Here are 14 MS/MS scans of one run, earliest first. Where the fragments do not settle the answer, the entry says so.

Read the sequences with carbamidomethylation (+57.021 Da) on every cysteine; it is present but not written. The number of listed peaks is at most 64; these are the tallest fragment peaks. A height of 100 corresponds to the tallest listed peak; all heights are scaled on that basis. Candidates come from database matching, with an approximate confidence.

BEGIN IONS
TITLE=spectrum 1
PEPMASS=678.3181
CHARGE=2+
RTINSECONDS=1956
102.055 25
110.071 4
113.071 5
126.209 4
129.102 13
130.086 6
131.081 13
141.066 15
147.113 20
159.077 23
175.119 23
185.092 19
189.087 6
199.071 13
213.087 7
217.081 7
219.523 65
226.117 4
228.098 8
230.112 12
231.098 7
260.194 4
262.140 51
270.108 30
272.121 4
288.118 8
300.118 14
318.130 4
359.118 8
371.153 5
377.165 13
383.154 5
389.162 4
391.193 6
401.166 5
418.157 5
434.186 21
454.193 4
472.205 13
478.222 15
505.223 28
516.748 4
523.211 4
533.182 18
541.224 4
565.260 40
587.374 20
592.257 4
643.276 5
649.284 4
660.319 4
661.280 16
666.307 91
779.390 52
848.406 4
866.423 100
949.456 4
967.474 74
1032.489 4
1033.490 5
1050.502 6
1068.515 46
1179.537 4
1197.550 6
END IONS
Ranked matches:
- ASETTSLTSSSER | 0.99
Intensity explained: 63%
Bond coverage: 10 of 12
Fragment annotation:
- 175.119: y1 +R
- 391.193: y3 +SE
- 478.222: y4 +S
- 565.260: y5 +S
- 666.307: y6 +T
- 779.390: y7 +L
- 866.423: y8 +S
- 967.474: y9 +T
- 1068.515: y10 +T
- 1197.550: y11 +E
- 159.077: b2 +AS
- 288.118: b3 +E
- 389.162: b4 +T
- 649.284: y6-NH3
- 848.406: y8-H2O
- 949.456: y9-H2O
- 1050.502: y10-H2O
- 1179.537: y11-H2O
- 141.066: b2-H2O
- 270.108: b3-H2O
- 371.153: b4-H2O
- 472.205: b5-H2O
- 131.081: a2
- 189.087: TS internal
- 199.071: SE-H2O internal
- 213.087: ET-H2O internal
- 217.081: SE internal
- 231.098: ET internal
- 300.118: SET-H2O internal
- 318.130: SET internal
- 102.055: E immonium

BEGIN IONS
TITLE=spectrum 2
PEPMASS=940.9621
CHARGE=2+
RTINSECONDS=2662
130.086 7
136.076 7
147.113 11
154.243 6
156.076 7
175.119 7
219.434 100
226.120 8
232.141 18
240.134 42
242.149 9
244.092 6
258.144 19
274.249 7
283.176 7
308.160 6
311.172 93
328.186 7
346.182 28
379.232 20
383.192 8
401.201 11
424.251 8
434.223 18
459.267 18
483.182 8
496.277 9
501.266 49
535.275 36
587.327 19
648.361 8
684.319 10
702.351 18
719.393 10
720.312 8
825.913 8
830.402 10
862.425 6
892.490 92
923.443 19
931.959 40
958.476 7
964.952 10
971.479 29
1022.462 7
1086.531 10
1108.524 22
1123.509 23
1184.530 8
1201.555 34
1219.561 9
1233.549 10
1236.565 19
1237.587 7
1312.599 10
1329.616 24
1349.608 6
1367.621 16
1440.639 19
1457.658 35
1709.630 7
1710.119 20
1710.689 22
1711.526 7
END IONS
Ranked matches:
- ETLGIMQHHDAITGTEK | 0.99
Intensity explained: 26%
Bond coverage: 10 of 16
From protein: Alpha-mannosidase (LManII, Q8IPB7)
Fragment annotation:
- 147.113: y1 +K
- 434.223: y4 +GTE
- 535.275: y5 +T
- 648.361: y6 +I
- 719.393: y7 +A
- 971.479: y9 +HD
- 1108.524: y10 +H
- 1367.621: y12 +MQ
- 684.319: y12^2+
- 825.913: y15^2+ +LGI
- 401.201: b4
- 1233.549: b11
- 130.086: y1-NH3
- 258.144: y2-H2O
- 1219.561: y11-NH3
- 1349.608: y12-H2O
- 383.192: b4-H2O
- 496.277: b5-H2O
- 1329.616: b12-NH3
- 931.959: parent-H2O^2+

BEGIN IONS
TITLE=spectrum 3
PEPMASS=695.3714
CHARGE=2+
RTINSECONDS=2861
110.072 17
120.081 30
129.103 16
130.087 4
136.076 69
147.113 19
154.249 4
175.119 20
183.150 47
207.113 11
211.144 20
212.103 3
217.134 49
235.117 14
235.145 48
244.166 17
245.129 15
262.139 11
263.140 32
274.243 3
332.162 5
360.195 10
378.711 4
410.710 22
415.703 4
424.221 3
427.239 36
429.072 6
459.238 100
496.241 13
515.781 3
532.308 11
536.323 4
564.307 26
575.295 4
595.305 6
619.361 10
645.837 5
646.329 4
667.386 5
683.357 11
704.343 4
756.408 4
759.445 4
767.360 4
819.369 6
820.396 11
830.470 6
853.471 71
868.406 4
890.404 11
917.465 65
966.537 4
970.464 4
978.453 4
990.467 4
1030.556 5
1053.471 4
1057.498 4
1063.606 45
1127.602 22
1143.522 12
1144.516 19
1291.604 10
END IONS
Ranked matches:
- VYPLPHM[Oxidation]YVVR | 0.99
Intensity explained: 69%
Bond coverage: 8 of 10
From protein: Succinate dehydrogenase [ubiquinone] iron-sulfur subunit, mitochondrial (SdhB, P21914)
Fragment annotation:
- 175.119: y1 +R
- 536.323: y4 +YVV
- 683.357: y5 +M[Oxidation]
- 410.710: y6^2+ +H
- 917.465: y7 +P
- 459.238: y7^2+
- 1030.556: y8 +L
- 515.781: y8^2+
- 1127.602: y9 +P
- 564.307: y9^2+
- 645.837: y10^2+ +Y
- 263.140: b2 +VY
- 360.195: b3 +P
- 619.361: y5-CH4SO
- 378.711: y6-CH4SO^2+
- 853.471: y7-CH4SO
- 427.239: y7-CH4SO^2+
- 1063.606: y9-CH4SO
- 532.308: y9-CH4SO^2+
- 245.129: b2-H2O
- 235.145: a2
- 183.150: PL-CO internal
- 211.144: PL internal
- 235.117: PH internal
- 110.072: H immonium
- 136.076: Y immonium

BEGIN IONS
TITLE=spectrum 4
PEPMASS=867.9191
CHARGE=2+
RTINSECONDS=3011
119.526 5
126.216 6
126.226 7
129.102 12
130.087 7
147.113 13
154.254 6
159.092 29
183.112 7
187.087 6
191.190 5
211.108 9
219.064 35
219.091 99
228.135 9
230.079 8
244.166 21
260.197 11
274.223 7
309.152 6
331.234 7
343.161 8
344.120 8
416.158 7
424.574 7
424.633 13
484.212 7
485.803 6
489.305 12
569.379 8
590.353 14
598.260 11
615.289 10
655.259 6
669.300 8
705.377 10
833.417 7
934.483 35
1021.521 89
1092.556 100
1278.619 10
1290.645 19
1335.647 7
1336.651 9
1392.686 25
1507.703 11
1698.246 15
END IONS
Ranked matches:
- LNDGGWASTQDTSAALK | 0.99
Intensity explained: 57%
Bond coverage: 12 of 16
From protein: LD23292p (Mcr, Q9VLT3)
Fragment annotation:
- 147.113: y1 +K
- 260.197: y2 +L
- 331.234: y3 +A
- 489.305: y5 +SA
- 590.353: y6 +T
- 705.377: y7 +D
- 934.483: y9 +TQ
- 1021.521: y10 +S
- 1092.556: y11 +A
- 1335.647: y13 +GW
- 1392.686: y14 +G
- 1507.703: y15 +D
- 228.135: b2 +LN
- 343.161: b3 +D
- 129.102: y1-H2O
- 130.087: y1-NH3
- 211.108: b2-NH3
- 230.079: ND internal
- 344.120: NDGG internal
- 416.158: DGGW internal
- 159.092: W immonium
- 1336.651: y13 isotope

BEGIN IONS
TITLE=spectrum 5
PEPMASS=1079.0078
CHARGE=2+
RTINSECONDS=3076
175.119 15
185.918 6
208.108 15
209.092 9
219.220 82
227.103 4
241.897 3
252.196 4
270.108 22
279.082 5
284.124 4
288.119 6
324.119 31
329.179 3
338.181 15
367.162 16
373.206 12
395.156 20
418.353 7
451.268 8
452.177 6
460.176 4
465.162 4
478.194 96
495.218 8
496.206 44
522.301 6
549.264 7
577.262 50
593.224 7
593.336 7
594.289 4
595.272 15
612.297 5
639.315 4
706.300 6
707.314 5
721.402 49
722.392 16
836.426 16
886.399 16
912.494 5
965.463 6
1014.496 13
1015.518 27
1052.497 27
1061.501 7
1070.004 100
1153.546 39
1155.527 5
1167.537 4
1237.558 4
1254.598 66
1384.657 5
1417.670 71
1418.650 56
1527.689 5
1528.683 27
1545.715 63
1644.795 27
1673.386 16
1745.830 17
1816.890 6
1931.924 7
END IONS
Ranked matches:
- QPDATVQYTTSEDQAALYR | 0.99
Intensity explained: 62%
Bond coverage: 17 of 18
From protein: Peroxisomal multifunctional enzyme type 2 (Mfe2, Q9VXJ0)
Fragment annotation:
- 175.119: y1 +R
- 338.181: y2 +Y
- 451.268: y3 +L
- 522.301: y4 +A
- 593.336: y5 +A
- 721.402: y6 +Q
- 836.426: y7 +D
- 965.463: y8 +E
- 1052.497: y9 +S
- 1153.546: y10 +T
- 1254.598: y11 +T
- 1417.670: y12 +Y
- 1545.715: y13 +Q
- 1644.795: y14 +V
- 1745.830: y15 +T
- 1816.890: y16 +A
- 1931.924: y17 +D
- 612.297: b6
- 1237.558: y11-NH3
- 1527.689: y13-H2O
- 1528.683: y13-NH3
- 208.108: b2-H2O
- 209.092: b2-NH3
- 324.119: b3-NH3
- 395.156: b4-NH3
- 495.218: b5-H2O
- 496.206: b5-NH3
- 594.289: b6-H2O
- 595.272: b6-NH3
- 886.399: b8-NH3
- 1070.004: parent-H2O^2+
- 270.108: DAT-H2O internal
- 284.124: PDA internal
- 288.119: DAT internal
- 329.179: TVQ internal

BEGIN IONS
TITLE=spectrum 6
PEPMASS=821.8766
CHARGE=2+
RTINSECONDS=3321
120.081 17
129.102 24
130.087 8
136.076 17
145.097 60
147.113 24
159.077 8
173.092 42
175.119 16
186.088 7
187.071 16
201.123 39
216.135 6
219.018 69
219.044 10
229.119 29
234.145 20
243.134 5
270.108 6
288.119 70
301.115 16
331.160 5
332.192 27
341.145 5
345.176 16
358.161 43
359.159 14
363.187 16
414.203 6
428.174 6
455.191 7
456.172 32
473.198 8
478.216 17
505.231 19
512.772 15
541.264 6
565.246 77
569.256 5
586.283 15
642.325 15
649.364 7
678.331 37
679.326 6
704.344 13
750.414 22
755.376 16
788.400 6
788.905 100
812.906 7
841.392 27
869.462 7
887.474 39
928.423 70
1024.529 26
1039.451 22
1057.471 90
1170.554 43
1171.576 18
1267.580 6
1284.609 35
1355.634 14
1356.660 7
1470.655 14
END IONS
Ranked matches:
- TADANLESYISDESK | 0.99
Intensity explained: 61%
Bond coverage: 13 of 14
Fragment annotation:
- 147.113: y1 +K
- 234.145: y2 +S
- 363.187: y3 +E
- 478.216: y4 +D
- 565.246: y5 +S
- 678.331: y6 +I
- 841.392: y7 +Y
- 928.423: y8 +S
- 1057.471: y9 +E
- 1170.554: y10 +L
- 1355.634: y12 +AN
- 1470.655: y13 +D
- 173.092: b2 +TA
- 288.119: b3 +D
- 359.159: b4 +A
- 473.198: b5 +N
- 586.283: b6 +L
- 129.102: y1-H2O
- 130.087: y1-NH3
- 216.135: y2-H2O
- 345.176: y3-H2O
- 1039.451: y9-H2O
- 1267.580: y11-NH3
- 270.108: b3-H2O
- 341.145: b4-H2O
- 455.191: b5-H2O
- 456.172: b5-NH3
- 569.256: b6-NH3
- 145.097: a2
- 331.160: a4
- 159.077: AD-CO internal
- 186.088: AN internal
- 187.071: AD internal
- 201.123: IS internal
- 243.134: LE internal
- 301.115: DAN internal
- 136.076: Y immonium

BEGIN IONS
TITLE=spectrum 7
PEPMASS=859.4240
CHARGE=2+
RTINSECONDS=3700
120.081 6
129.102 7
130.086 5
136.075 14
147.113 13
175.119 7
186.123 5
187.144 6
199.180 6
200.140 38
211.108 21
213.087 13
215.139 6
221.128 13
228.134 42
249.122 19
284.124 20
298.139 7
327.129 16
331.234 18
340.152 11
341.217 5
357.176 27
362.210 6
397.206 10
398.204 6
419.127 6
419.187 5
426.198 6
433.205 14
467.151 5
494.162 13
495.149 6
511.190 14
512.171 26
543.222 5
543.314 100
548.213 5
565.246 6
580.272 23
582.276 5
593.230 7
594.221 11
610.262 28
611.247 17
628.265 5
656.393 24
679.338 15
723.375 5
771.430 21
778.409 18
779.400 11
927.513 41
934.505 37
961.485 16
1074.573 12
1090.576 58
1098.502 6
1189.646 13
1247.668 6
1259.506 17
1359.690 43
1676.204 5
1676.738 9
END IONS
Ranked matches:
- EGGGNNVYGVDIPDALK | 0.99
Intensity explained: 43%
Bond coverage: 8 of 16
Fragment annotation:
- 147.113: y1 +K
- 331.234: y3 +AL
- 543.314: y5 +PD
- 656.393: y6 +I
- 771.430: y7 +D
- 927.513: y9 +GV
- 1090.576: y10 +Y
- 1189.646: y11 +V
- 628.265: b7
- 129.102: y1-H2O
- 130.086: y1-NH3
- 511.190: b6-H2O
- 512.171: b6-NH3
- 610.262: b7-H2O
- 611.247: b7-NH3
- 284.124: PDA internal
- 397.206: IPDA internal
- 136.075: Y immonium

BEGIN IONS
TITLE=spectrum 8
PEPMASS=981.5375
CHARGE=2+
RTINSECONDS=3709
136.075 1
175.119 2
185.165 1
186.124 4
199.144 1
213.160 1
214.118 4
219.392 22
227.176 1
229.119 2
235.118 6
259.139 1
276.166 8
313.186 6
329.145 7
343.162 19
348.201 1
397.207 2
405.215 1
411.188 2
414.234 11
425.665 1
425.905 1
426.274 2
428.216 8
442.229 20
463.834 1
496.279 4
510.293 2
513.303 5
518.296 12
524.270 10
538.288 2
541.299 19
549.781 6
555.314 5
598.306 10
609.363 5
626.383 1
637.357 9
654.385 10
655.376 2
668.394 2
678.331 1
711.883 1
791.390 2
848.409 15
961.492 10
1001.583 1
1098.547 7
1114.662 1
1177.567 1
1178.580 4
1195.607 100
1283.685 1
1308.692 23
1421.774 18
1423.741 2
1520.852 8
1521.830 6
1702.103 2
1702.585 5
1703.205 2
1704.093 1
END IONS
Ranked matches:
- LDNVVILPHIGSADIETR | 0.99
Intensity explained: 83%
Bond coverage: 14 of 17
Fragment annotation:
- 175.119: y1 +R
- 276.166: y2 +T
- 405.215: y3 +E
- 518.296: y4 +I
- 791.390: y7 +SAD
- 848.409: y8 +G
- 961.492: y9 +I
- 1098.547: y10 +H
- 549.781: y10^2+
- 1195.607: y11 +P
- 598.306: y11^2+
- 1308.692: y12 +L
- 1421.774: y13 +I
- 1520.852: y14 +V
- 229.119: b2 +LD
- 343.162: b3 +N
- 442.229: b4 +V
- 541.299: b5 +V
- 654.385: b6 +I
- 1001.583: b9 +LPH
- 1114.662: b10 +I
- 259.139: y2-NH3
- 1178.580: y11-NH3
- 524.270: b5-NH3
- 637.357: b6-NH3
- 414.234: a4
- 513.303: a5
- 185.165: VI-CO internal
- 186.124: NV-CO internal
- 199.144: VV internal
- 213.160: VI internal
- 214.118: NV internal
- 227.176: IL internal
- 235.118: PH internal
- 313.186: NVV internal
- 329.145: DNV internal
- 348.201: LPH internal
- 426.274: NVVI internal
- 428.216: DNVV internal

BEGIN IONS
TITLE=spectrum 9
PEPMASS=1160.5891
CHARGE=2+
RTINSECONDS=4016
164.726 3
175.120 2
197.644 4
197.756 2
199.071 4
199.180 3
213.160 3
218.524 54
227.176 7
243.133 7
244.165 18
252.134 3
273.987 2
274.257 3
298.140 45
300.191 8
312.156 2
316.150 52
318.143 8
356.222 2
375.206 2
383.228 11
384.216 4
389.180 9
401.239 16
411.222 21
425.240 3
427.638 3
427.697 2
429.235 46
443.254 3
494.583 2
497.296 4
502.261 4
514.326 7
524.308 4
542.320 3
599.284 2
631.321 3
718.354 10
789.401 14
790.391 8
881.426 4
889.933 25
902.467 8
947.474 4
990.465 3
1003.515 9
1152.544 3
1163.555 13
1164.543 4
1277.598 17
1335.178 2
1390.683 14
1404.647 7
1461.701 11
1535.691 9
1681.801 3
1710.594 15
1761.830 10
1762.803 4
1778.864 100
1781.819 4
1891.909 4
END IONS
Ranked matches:
- ESVLIPGYALNCTIASQQMPK | 0.99
Intensity explained: 72%
Bond coverage: 15 of 20
From protein: T-complex protein 1 subunit alpha (CCT1, P12613)
Fragment annotation:
- 244.165: y2 +PK
- 375.206: y3 +M
- 631.321: y5 +QQ
- 718.354: y6 +S
- 789.401: y7 +A
- 902.467: y8 +I
- 1003.515: y9 +T
- 1163.555: y10 +C
- 1277.598: y11 +N
- 1390.683: y12 +L
- 1461.701: y13 +A
- 1681.801: y15 +GY
- 1778.864: y16 +P
- 889.933: y16^2+
- 316.150: b3 +ESV
- 429.235: b4 +L
- 542.320: b5 +I
- 1761.830: y16-NH3
- 881.426: y16-NH3^2+
- 199.071: b2-H2O
- 298.140: b3-H2O
- 411.222: b4-H2O
- 524.308: b5-H2O
- 401.239: a4
- 514.326: a5
- 199.180: LI-CO internal
- 213.160: VL internal
- 227.176: LI internal
- 300.191: SVL internal
- 318.143: PGY internal
- 389.180: PGYA internal

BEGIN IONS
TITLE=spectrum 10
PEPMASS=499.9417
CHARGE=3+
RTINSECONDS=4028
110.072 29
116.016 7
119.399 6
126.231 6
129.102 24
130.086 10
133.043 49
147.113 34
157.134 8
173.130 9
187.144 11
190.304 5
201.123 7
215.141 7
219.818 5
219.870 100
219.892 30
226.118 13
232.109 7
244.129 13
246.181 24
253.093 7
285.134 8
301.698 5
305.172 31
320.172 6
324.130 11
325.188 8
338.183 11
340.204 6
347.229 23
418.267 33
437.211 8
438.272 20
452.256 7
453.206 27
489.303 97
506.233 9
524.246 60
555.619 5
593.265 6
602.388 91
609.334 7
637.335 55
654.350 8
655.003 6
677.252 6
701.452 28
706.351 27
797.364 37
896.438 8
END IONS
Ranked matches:
- SLHDALCVLAATVK | 0.99
Intensity explained: 68%
Bond coverage: 12 of 13
From protein: T-complex protein 1 subunit beta (CCT2, Q9W392)
Fragment annotation:
- 147.113: y1 +K
- 246.181: y2 +V
- 347.229: y3 +T
- 418.267: y4 +A
- 489.303: y5 +A
- 602.388: y6 +L
- 301.698: y6^2+
- 701.452: y7 +V
- 201.123: b2 +SL
- 338.183: b3 +H
- 453.206: b4 +D
- 524.246: b5 +A
- 637.335: b6 +L
- 797.364: b7 +C
- 896.438: b8 +V
- 129.102: y1-H2O
- 130.086: y1-NH3
- 320.172: b3-H2O
- 506.233: b5-H2O
- 173.130: a2
- 609.334: a6
- 226.118: AAT-H2O internal
- 244.129: AAT internal
- 253.093: HD internal
- 324.130: HDA internal
- 110.072: H immonium
- 133.043: C(cam) immonium

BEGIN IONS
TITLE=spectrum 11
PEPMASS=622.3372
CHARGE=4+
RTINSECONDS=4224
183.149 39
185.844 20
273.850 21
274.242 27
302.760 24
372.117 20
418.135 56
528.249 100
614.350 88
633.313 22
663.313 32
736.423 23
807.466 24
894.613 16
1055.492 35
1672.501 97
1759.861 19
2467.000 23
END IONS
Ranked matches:
- MAAHVLLATLSIPLPSAHPEFDR | 0.60
Fragment annotation:
- 663.313: y5
- 1055.492: y9
- 528.249: y9^2+
- 633.313: y11^2+ +PL
- 736.423: b7
- 807.466: b8 +A

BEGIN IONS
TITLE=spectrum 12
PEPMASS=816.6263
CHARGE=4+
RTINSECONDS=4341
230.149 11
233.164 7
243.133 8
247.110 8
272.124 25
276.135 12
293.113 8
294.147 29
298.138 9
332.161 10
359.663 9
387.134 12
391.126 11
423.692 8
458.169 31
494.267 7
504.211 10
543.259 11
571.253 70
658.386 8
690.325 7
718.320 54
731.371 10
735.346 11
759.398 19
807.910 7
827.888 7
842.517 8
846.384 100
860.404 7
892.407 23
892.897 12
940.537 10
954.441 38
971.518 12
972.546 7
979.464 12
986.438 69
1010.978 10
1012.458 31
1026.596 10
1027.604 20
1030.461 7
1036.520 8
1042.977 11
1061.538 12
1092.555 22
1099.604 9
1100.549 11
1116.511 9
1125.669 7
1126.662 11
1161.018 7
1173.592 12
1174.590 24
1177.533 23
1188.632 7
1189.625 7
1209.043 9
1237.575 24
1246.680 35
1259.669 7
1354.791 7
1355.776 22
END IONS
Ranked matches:
- CPEALFQPSFLGM[Oxidation]EACGIHETTYNSIM[Oxidation]K | 0.90
Intensity explained: 40%
Bond coverage: 10 of 27
From protein: Actin-5C (Act5C, P10987)
Fragment annotation:
- 294.147: y2 +M[Oxidation]K
- 494.267: y4 +SI
- 1161.018: y20^2+
- 387.134: b3 +CPE
- 458.169: b4 +A
- 571.253: b5 +L
- 718.320: b6 +F
- 846.384: b7 +Q
- 1030.461: b9 +PS
- 1177.533: b10 +F
- 230.149: y2-CH4SO
- 276.135: y2-H2O
- 1012.458: b9-H2O
- 543.259: a5
- 690.325: a6
- 298.138: PEA internal
- 332.161: PSF internal

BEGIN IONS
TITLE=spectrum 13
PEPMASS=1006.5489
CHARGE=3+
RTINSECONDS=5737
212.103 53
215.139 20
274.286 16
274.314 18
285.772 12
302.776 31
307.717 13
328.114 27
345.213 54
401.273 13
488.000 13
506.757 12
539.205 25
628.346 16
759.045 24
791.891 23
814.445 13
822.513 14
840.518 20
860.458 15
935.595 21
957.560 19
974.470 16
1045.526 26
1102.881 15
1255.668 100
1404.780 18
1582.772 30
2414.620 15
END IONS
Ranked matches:
- TILLSIQALLSAPNPDDPLANDVAELWK | 0.60
Fragment annotation:
- 860.458: y7
- 1045.526: y9 +AN
- 1255.668: y11 +PL
- 1582.772: y14 +PDD
- 791.891: y14^2+
- 215.139: b2 +TI
- 840.518: b8
- 822.513: b8-H2O
- 935.595: b9-H2O
- 212.103: PN internal
- 328.114: PDD internal

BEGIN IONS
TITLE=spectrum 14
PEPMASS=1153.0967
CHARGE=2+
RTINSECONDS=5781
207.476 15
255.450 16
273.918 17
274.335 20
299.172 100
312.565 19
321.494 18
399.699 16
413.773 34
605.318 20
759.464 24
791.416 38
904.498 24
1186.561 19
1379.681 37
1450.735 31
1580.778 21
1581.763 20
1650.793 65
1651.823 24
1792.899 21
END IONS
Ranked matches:
- INALTAAAEAACMILSVDETIK | 0.90
Intensity explained: 56%
Bond coverage: 8 of 21
From protein: T-complex protein 1 subunit eta (CCT7, Q9VHL2)
Fragment annotation:
- 605.318: y5
- 791.416: y7 +SV
- 904.498: y8 +L
- 1379.681: y12
- 1450.735: y13 +A
- 1650.793: y15 +AE
- 1792.899: y17 +AA
- 299.172: b3 +INA

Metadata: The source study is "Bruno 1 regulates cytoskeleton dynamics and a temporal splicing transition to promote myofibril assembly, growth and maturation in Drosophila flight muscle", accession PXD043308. This sample is of Drosophila melanogaster origin. The peptides come from proteins digested with trypsin. Spectra from Q Exactive HF, fragmentation method HCD.